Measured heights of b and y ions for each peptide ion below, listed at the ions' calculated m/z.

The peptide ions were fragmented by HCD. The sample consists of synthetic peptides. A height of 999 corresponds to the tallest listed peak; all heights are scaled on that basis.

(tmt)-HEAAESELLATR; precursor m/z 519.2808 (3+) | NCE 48
175.119 410 y1
184.118 190 b1++
248.639 609 b2++
276.167 100 y2
284.158 589 b3++
319.677 110 b4++
347.204 310 y3
367.229 999 b1
384.198 40 b5++
427.714 20 b6++
460.288 330 y4
495.267 40 y9++
496.272 699 b2
567.309 470 b3
573.372 270 y5
638.346 210 b4
702.414 70 y6
767.389 80 b5
789.446 110 y7
854.421 30 b6
918.489 20 y8

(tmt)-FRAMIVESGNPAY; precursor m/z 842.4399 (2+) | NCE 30
182.081 40 y1
253.118 70 y2
350.171 480 y3
377.239 40 b1
464.214 20 y4
474.289 50 b6++
533.340 20 b2
538.810 110 b7++
582.326 60 b8++
610.837 180 b9++
667.858 999 b10++
716.384 220 b11++
735.417 20 b4
751.903 310 b12++
848.501 40 b5
947.570 40 b6
1076.612 60 b7
1163.644 20 b8
1220.666 50 b9
1334.709 240 b10

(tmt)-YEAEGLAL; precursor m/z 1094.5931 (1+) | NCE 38
203.139 20 y2
393.234 509 b1
522.276 999 b2
593.313 420 b3
722.356 509 b4
779.377 719 b5
892.461 190 b6
963.498 70 b7

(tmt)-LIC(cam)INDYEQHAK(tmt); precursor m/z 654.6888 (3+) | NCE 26
292.690 649 y3++
343.254 180 b1
356.719 230 y4++
376.276 609 y1
421.240 230 y5++
447.313 999 y2
456.338 160 b2
502.772 709 y6++
584.372 829 y3
616.369 200 b3
712.430 130 y4
729.453 190 b4
753.864 100 y10++
758.377 529 b10++
793.895 300 b11++
810.406 150 y11++
841.473 120 y5
843.496 110 b5
958.523 839 b6
1121.586 250 b7
1250.629 420 b8

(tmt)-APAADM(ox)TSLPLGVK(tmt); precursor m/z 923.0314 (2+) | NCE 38
301.207 999 b1
376.276 609 y1
398.260 60 b2
469.297 130 b3
475.344 110 y2
532.366 300 y3
540.334 90 b4
645.450 40 y4
655.361 220 b5
742.502 619 y5
855.586 60 y6
942.619 100 y7
990.476 20 b8
1043.666 30 y8
1103.560 20 b9

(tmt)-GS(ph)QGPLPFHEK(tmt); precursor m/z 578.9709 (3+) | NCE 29
287.192 20 b1
321.692 629 y3++
376.276 350 y1
395.226 80 y4++
443.753 999 y5++
454.190 40 b2
500.295 20 y6++
505.318 460 y2
548.821 50 y7++
577.332 40 y8++
582.249 20 b3
615.797 80 b9++
639.270 360 b4
641.361 40 y9++
642.377 410 y3
680.318 30 b10++
789.446 170 y4
849.407 410 b6
886.498 280 y5
1093.528 80 b8